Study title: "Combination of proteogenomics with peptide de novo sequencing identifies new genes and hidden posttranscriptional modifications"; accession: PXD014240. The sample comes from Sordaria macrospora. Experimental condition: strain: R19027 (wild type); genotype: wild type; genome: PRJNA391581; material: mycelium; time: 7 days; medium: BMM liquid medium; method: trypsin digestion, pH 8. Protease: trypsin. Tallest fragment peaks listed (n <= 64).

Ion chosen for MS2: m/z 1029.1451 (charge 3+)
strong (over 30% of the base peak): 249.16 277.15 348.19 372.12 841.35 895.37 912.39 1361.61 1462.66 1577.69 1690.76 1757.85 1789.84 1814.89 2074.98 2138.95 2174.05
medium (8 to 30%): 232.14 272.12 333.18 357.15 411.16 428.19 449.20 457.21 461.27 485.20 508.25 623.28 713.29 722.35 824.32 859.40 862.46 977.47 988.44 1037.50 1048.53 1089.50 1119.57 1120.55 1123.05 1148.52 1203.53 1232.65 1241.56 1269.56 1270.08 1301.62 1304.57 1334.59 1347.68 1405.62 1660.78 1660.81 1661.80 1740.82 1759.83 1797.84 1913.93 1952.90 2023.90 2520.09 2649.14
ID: LYAAEGGEGVDAYVIDTGTNTEHVDFEGR
How sure: 0.90
PTMs: none
Molecular formula: C133H197N35O50
Mass error: +6.0 ppm
Matched intensity: 42%
Bonds covered: 20 of 28
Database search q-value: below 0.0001
Protein: Uncharacterized protein (SMACR_01351, A0A8S8ZR45)
Position in protein: 175-203
Organism: Sordaria macrospora
Measured neutral mass: 3084.413 Da
Stretches of unproven order: L1-Y2, A4-E5, G6-V10, F26-E27, G28-R29
Peak labels: y2 232.14, a2 249.16, int AAE 272.12, b2 277.15, b3 348.19, int VDAY 449.20, y4 508.25, y5 623.28, y6 722.35, y7 859.40, y8 988.44, y9 1089.50, y10 1203.53, y24++ 1269.56, y11 1304.57, y12 1361.61, y13 1462.66, y14 1577.69, y15 1690.76, y16 1789.84, y17 1952.90, y18 2023.90, y19 2138.95, y24-H2O 2520.09, y25-H2O 2649.14